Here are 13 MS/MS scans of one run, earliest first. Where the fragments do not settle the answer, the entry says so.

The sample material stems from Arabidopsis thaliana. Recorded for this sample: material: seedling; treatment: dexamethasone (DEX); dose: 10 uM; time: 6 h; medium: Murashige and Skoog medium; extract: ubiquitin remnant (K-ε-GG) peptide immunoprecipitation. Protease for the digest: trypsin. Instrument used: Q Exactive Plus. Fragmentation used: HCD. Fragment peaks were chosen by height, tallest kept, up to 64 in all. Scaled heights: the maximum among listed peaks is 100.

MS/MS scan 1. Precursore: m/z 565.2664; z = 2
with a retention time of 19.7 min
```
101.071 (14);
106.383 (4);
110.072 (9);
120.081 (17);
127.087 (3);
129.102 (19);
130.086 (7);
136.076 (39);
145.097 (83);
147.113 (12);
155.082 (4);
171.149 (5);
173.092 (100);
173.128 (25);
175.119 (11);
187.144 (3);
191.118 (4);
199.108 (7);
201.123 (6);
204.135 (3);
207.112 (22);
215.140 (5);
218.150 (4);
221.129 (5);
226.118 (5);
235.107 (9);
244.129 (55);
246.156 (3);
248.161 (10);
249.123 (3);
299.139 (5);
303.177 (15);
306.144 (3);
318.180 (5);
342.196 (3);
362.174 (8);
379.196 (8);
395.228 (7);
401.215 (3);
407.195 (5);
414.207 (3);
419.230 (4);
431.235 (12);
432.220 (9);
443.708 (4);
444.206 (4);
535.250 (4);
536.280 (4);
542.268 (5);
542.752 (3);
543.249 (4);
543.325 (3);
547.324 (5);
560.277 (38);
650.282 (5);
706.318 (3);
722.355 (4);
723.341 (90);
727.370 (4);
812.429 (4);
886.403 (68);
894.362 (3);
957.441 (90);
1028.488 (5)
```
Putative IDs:
1. TAAYYQQ(+0.98)GAR 0.60
2. TAAYYQ(+0.98)QGAR 0.35
Localization is not certain.
Peaks accounted for under the best match:
y_1 175.119
y_2 246.156
y_3 303.177
y_4 432.220
y_5 560.277
y_6 723.341
y_6++ 362.174
y_7 886.403
y_7++ 443.708
y_8 957.441
y_9 1028.488
b_2 173.092
b_3 244.129
b_4 407.195
y_4-H2O 414.207
y_5-NH3 543.249
y_6-NH3 706.318
b_2-H2O 155.082
b_3-H2O 226.118
a_2 145.097
a_4 379.196
internal-AY-CO 207.112
internal-AY 235.107
internal-AAY 306.144
Imm-Q 101.071
Imm-Y 136.076
y_7++ iso1 444.206

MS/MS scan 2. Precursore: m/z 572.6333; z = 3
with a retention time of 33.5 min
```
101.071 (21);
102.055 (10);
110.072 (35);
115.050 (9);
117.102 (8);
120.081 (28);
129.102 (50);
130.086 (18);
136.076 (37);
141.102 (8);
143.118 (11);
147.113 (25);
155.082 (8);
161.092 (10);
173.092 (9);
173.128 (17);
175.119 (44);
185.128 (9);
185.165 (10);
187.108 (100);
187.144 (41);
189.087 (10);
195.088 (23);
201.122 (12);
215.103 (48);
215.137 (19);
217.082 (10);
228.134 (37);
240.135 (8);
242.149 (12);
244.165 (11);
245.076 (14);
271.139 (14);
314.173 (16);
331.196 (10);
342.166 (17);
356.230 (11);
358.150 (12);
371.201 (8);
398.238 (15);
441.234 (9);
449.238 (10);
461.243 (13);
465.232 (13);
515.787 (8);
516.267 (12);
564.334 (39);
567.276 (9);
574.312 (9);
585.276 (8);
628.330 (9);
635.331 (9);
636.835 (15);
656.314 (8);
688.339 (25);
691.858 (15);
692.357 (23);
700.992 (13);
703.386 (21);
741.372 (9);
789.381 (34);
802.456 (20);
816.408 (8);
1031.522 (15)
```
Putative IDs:
1. DVVQLQK(+114.04)TDGQNVR isolated at M+2 0.85
2. DVVQ(+0.98)LQK(+114.04)TDGQNVR isolated at M+1 0.10
Either deamidation, or the instrument picked a heavier isotope.
Molecular formula: C70H120N24O26 | Monoisotopic mass: 1712.8806 Da | Matched intensity: 33%
Peaks accounted for under the best match:
y_1 175.119
y_6 688.339
y_7 789.381
y_8 1031.522
y_8++ 516.267
y_10++ 636.835
b_2 215.103
b_3 314.173
y_3-NH3 371.201
y_10-NH3++ 628.330
y_11-H2O++ 691.858
y_11-NH3++ 692.357
a_2 187.108
Imm-Q 101.071

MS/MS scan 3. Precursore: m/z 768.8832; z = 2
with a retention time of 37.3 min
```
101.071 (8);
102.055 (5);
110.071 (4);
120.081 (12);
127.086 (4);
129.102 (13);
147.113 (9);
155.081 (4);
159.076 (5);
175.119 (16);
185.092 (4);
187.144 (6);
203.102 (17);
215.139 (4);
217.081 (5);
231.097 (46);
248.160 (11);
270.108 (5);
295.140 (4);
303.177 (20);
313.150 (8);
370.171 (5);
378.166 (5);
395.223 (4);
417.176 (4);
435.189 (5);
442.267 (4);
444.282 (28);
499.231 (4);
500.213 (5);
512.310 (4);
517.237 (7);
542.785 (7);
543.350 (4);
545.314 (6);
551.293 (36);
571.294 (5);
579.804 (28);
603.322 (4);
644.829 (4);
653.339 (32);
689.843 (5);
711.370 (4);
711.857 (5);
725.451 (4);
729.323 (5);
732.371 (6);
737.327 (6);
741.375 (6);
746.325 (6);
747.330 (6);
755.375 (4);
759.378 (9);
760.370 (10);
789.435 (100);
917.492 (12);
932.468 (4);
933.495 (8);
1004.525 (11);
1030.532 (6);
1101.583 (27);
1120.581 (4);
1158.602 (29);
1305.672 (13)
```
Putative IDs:
1. TEFGPSQPFK(+114.04)GAR isolated at M+1 0.99
Molecular formula: C68H102N20O21 | Monoisotopic mass: 1534.7528 Da | Matched intensity: 72%
Peaks accounted for:
y_1 175.119
y_3 303.177
y_4 545.314
y_6 789.435
y_6++ 395.223
y_7 917.492
y_8 1004.525
y_9 1101.583
y_9++ 551.293
y_10 1158.602
y_10++ 579.804
y_11 1305.672
y_11++ 653.339
b_2 231.097
b_3 378.166
b_4 435.189
b_7 747.330
y_9-NH3++ 542.785
y_10-NH3++ 571.294
y_11-NH3++ 644.829
b_4-H2O 417.176
b_7-H2O 729.323
a_2 203.102
prec-H2O++ 759.378
internal-GP-CO 127.086
internal-GP 155.081
internal-PS 185.092
internal-PSQ-H2O 295.140
internal-PSQ 313.150
internal-GPSQ 370.171
Imm-Q 101.071
Imm-E 102.055
Imm-F 120.081

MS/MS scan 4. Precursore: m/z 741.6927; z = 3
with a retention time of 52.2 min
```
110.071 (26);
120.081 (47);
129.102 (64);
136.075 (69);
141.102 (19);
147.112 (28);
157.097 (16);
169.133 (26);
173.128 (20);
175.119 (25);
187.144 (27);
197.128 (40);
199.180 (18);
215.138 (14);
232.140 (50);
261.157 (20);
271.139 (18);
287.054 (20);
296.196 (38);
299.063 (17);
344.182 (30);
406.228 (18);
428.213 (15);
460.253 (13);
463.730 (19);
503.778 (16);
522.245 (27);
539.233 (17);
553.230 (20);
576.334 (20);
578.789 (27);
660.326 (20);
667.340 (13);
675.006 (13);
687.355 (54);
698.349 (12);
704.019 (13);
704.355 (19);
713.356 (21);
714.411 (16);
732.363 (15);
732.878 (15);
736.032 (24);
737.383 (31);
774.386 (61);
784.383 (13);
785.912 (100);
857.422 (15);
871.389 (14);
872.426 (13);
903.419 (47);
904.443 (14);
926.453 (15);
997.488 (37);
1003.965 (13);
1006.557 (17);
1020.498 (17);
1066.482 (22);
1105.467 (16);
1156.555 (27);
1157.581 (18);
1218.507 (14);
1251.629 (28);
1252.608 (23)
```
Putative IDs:
1. LK(+114.04)YHSNADLYESPAASWR isolated at M+1 0.90
Molecular formula: C99H144N28O31 | Monoisotopic mass: 2221.0552 Da | Matched intensity: 28%
Peaks accounted for:
y_1 175.119
y_6 687.355
y_6++ 344.182
y_7 774.386
y_8 903.419
y_9 1066.482
b_6 857.422
b_8++ 522.245
b_9 1156.555
b_9++ 578.789
b_10++ 660.326
Imm-H 110.071
Imm-Y 136.075

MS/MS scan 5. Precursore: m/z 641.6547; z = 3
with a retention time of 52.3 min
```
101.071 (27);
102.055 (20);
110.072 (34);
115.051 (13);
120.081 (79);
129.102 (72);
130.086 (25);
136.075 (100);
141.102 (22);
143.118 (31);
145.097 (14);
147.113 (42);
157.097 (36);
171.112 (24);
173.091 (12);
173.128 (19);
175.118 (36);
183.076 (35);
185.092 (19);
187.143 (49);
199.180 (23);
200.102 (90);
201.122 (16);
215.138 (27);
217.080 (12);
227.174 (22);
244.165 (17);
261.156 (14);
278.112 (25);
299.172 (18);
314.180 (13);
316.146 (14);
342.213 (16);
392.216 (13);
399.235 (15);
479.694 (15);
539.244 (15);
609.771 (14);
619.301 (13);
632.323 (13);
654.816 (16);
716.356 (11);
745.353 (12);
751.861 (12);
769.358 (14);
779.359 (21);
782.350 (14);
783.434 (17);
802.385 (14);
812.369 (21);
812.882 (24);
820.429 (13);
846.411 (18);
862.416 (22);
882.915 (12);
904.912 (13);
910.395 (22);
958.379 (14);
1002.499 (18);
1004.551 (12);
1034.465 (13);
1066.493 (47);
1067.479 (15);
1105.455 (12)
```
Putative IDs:
1. AQVSEVK(+114.04)GVMM(+15.99)ENIEK isolated at M+1 0.80
2. AQVSEVK(+114.04)GVM(+15.99)MENIEK isolated at M+1 0.15
Localization is not certain.
Peaks accounted for under the best match:
y_1 147.113
y_5 632.323
y_6 779.359
y_7 910.395
y_9 1066.493
y_10++ 654.816
b_2 200.102
b_3 299.172
y_1-H2O 129.102
y_1-NH3 130.086
b_2-NH3 183.076
internal-VK(+114.04)G 399.235
Imm-Q 101.071
Imm-E 102.055

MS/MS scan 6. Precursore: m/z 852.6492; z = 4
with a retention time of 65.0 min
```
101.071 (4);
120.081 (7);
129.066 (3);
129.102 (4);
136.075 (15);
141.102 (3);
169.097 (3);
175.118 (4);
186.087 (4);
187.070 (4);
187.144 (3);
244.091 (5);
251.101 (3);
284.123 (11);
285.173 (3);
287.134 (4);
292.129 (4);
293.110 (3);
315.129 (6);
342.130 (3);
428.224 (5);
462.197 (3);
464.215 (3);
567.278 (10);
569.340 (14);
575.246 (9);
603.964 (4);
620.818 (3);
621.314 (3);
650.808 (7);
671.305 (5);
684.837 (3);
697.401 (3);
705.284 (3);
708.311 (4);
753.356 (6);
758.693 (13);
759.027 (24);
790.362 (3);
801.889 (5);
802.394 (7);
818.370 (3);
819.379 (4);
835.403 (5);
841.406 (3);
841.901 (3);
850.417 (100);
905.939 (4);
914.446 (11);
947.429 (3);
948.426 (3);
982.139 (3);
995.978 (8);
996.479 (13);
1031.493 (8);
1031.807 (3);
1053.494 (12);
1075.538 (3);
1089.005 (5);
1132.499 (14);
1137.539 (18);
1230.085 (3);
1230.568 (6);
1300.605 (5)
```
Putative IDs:
1. GAYETEKPTK(+114.04)DAAALETQSPEDFDQPSPLR isolated at M+2 0.30
2. GAYETEK(+114.04)PTKDAAALETQSPEDFDQPSPLR isolated at M+2 0.25
3. GAYETEK(+114.04)PTKDAAALETQ(+0.98)SPEDFDQPSPLR isolated at M+1 0.05
Peaks accounted for under the best match:
y_1 175.118
y_5 569.340
y_5++ 285.173
y_6 697.401
y_11 1300.605
y_11++ 650.808
b_2 129.066
b_3 292.129
b_19++ 1053.494
a_2 101.071
Imm-F 120.081
Imm-Y 136.075

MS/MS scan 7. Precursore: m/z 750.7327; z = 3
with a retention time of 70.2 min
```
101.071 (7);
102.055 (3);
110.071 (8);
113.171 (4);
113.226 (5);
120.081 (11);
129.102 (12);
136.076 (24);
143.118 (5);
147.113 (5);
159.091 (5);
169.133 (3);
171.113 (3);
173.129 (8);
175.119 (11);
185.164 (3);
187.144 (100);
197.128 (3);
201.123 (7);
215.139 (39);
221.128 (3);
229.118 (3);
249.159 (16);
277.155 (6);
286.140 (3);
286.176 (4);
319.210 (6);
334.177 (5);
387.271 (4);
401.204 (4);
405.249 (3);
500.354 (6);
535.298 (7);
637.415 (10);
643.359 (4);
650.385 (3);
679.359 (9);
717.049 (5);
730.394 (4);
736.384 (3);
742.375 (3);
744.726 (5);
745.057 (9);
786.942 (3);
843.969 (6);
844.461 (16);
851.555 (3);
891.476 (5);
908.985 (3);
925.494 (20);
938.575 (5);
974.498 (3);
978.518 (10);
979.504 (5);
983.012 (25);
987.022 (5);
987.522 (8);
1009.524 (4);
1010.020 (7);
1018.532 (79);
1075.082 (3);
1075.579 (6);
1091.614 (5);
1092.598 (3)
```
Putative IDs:
1. LYGVEPVESAILSGGK(+114.04)PGPHK isolated at M+1 0.99
Molecular formula: C101H161N27O31 | Monoisotopic mass: 2248.1852 Da | Matched intensity: 27%
Peaks accounted for:
y_1 147.113
y_5 535.298
y_8 891.476
y_9 978.518
y_10 1091.614
y_16++ 844.461
y_17++ 908.985
y_19++ 987.022
b_2 277.155
b_3 334.177
b_9 974.498
y_1-H2O 129.102
y_15-H2O++ 786.942
a_2 249.159
prec-NH3+++ 744.726
internal-GVE 286.140
internal-ESAI 401.204
Imm-E 102.055
Imm-H 110.071
Imm-Y 136.076
prec-NH3+++ iso1 745.057
y_19++ iso1 987.522

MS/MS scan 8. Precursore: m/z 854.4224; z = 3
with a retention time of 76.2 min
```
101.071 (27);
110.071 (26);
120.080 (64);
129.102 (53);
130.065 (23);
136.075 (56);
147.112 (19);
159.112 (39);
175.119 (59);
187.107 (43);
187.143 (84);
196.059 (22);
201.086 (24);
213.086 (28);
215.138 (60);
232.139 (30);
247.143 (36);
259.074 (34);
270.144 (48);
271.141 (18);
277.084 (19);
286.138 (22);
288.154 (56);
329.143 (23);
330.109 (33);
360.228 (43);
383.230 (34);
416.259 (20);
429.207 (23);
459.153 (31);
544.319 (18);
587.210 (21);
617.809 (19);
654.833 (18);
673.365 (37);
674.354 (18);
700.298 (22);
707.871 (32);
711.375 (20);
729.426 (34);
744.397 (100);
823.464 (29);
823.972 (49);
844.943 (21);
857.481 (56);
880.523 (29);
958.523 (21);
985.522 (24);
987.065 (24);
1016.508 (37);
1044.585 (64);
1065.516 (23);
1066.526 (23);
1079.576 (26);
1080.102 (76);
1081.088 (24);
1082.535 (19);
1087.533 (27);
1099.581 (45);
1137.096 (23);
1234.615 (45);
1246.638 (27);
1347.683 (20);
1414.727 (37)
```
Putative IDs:
1. EM(+15.99)AEQIAK(+114.04)DPAFNQLAEQLQR isolated at M+1 0.99
Molecular formula: C108H174N32O38S | Monoisotopic mass: 2559.2388 Da | Matched intensity: 34%
Peaks accounted for:
y_1 175.119
y_3 416.259
y_4 544.319
y_5 673.365
y_6 744.397
y_7 857.481
y_9 1099.581
y_10 1246.638
y_12 1414.727
y_12++ 707.871
b_2 277.084
b_2-CH4SO 213.086
b_2-H2O 259.074
b_3-H2O 330.109
b_4-H2O 459.153
b_5-H2O 587.210
b_6-H2O 700.298
internal-AEQ 329.143
internal-AK(+114.04)D 429.207
Imm-Q 101.071
Imm-F 120.080

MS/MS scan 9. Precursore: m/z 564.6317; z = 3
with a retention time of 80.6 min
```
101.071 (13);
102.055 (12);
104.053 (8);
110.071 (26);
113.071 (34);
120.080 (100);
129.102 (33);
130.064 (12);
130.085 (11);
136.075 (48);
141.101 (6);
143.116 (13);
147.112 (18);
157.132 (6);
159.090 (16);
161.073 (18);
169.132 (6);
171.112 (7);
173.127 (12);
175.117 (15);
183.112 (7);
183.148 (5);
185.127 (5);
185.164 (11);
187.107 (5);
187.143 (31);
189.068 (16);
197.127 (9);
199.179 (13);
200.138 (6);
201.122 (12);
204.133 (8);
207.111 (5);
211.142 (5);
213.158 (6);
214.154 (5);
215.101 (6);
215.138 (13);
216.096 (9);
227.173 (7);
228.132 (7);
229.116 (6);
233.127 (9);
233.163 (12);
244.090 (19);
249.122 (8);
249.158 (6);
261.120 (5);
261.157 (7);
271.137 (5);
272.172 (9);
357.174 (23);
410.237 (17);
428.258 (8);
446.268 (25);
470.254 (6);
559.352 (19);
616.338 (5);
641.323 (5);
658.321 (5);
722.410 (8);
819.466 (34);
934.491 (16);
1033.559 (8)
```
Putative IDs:
1. GMLDQIVDPYLK(+114.04)GK isolated at M+1 0.99
Molecular formula: C75H123N19O23S | Monoisotopic mass: 1689.8760 Da | Matched intensity: 40%
Peaks accounted for:
y_1 147.112
y_2 204.133
y_3 446.268
y_4 559.352
y_5 722.410
y_6 819.466
y_6++ 410.237
y_7 934.491
y_8 1033.559
b_2 189.068
b_6 658.321
y_1-H2O 129.102
y_1-NH3 130.085
y_2-NH3 187.107
y_3-H2O 428.258
a_2 161.073
internal-LDQ 357.174
internal-PYLK(+114.04) 616.338
Imm-Q 101.071
Imm-M 104.053
Imm-Y 136.075

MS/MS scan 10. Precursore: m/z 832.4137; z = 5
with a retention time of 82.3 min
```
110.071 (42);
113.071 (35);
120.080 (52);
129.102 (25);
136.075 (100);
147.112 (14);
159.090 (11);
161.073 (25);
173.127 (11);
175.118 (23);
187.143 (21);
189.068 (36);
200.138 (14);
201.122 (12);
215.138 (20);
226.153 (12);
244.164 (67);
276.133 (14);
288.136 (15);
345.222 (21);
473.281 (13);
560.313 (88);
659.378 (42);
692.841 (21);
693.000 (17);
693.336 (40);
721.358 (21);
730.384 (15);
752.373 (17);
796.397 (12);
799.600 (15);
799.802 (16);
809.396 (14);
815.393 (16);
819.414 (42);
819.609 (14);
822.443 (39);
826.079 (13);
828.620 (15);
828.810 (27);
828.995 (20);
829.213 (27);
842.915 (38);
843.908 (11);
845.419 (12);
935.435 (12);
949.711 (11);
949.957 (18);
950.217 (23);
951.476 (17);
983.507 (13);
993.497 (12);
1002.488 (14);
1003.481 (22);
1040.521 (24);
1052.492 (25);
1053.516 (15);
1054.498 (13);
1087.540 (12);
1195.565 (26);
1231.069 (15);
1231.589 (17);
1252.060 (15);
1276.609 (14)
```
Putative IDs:
1. YPNLK(+114.04)GINFDLPHVIEDAPSHPGIEHVGGDM(+15.99)FVSVPK isolated at M+2 0.55
2. YPNLK(+114.04)GIN(+0.98)FDLPHVIEDAPSHPGIEHVGGDM(+15.99)FVSVPK isolated at M+1 0.25
3. YPN(+0.98)LK(+114.04)GINFDLPHVIEDAPSHPGIEHVGGDM(+15.99)FVSVPK isolated at M+1 0.05
Either deamidation, or the instrument picked a heavier isotope.
Peaks accounted for under the best match:
y_1 147.112
y_2 244.164
y_10 1052.492
y_16++ 842.915
y_19++ 1003.481
y_20+++ 693.000
b_5 730.384
b_10 1276.609
b_17++ 1040.521
b_26+++ 1002.488
y_1-H2O 129.102
y_2-H2O 226.153
y_6-NH3 659.378
prec-NH3^5 828.620
Imm-H 110.071
Imm-F 120.080
Imm-Y 136.075
y_20+++ iso1 693.336

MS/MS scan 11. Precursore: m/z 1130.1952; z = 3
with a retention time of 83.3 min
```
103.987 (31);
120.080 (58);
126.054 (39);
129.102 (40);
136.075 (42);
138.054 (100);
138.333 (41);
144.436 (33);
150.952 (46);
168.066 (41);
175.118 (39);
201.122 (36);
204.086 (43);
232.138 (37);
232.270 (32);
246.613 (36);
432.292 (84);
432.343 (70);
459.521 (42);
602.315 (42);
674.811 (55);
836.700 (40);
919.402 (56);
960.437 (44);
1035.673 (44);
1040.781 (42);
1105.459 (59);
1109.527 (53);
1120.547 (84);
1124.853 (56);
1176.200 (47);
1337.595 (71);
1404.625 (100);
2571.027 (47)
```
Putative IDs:
1. LSDLTALHASSEEVTEWIGK(+114.04)DAMANANDAGR isolated at M+2 0.60
Peaks accounted for:
y_1 175.118
y_2 232.138
y_9 919.402
y_11 1105.459
y_13 1404.625
b_2 201.122

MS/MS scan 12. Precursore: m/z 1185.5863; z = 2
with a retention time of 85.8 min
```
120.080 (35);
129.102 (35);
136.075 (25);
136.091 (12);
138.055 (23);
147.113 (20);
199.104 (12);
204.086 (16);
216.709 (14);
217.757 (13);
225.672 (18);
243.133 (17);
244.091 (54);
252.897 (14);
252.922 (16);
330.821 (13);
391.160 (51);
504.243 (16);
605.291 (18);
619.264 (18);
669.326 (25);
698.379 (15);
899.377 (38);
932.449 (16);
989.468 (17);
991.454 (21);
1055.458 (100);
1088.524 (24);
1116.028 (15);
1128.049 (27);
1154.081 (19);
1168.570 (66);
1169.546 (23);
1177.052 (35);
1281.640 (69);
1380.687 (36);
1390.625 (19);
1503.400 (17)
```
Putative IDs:
1. DQFLDQK(+114.04)VLLGVDDM(+15.99)DIFK isolated at M+1 0.99
Molecular formula: C105H165N25O35S | Monoisotopic mass: 2368.1621 Da | Matched intensity: 59% | Organism: Arabidopsis thaliana
Peaks accounted for:
y_1 147.113
y_5 669.326
y_7 899.377
y_9 1055.458
y_10 1168.570
y_11 1281.640
y_12 1380.687
b_2 244.091
b_3 391.160
b_4 504.243
b_5 619.264
b_7 989.468
b_8 1088.524
y_1-H2O 129.102
Imm-F 120.080

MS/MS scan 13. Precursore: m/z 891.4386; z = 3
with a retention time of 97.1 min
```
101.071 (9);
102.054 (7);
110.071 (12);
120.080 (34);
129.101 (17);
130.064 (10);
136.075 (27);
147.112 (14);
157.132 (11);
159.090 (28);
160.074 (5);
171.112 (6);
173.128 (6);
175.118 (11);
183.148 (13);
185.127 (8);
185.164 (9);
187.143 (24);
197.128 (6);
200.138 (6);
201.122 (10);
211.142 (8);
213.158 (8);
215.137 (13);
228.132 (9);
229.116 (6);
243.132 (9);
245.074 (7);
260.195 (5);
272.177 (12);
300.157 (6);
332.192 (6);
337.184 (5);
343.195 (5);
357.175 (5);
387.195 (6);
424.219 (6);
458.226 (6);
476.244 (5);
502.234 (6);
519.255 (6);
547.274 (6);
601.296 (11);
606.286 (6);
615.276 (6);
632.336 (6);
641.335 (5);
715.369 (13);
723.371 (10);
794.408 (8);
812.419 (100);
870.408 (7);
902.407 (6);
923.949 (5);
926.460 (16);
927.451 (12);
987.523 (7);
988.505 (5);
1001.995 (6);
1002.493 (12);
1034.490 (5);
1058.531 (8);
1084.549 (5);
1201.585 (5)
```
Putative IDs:
1. LADAMVTWIEAWDELNPPAASGK(+114.04)A isolated at M+2 0.90
Molecular formula: C119H180N30O38S | Monoisotopic mass: 2669.2796 Da | Matched intensity: 39% | Organism: Arabidopsis thaliana
Peaks accounted for:
y_2 332.192
y_4 476.244
y_5 547.274
y_7 715.369
y_8 812.419
y_9 926.460
b_2 185.127
b_3 300.157
b_5 502.234
b_6 601.296
b_11 1201.585
y_8-H2O 794.408
b_8-H2O 870.408
a_2 157.132
internal-PPAA 337.184
internal-ELN 357.175
internal-SGK(+114.04) 387.195
internal-PPAAS 424.219
Imm-E 102.054
Imm-W 159.090